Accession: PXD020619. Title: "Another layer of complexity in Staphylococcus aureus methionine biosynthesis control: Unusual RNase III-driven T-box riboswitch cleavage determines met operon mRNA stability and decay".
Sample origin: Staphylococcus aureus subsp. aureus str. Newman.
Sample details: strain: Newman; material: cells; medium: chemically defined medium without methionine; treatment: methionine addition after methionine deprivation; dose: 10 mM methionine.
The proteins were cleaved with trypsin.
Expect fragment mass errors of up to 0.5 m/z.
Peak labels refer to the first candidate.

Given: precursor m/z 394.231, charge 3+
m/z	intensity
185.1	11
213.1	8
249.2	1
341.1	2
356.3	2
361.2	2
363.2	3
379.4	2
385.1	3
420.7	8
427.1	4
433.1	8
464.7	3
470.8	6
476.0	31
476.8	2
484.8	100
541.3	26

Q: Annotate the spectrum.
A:
185.1,y1
213.1,b2
341.1,b3
361.2,y9+++
363.2,y6++
420.7,y7++
484.8,y8++
541.3,y9++

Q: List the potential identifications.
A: VLQDAYGLK(+8)R(+10) [99%]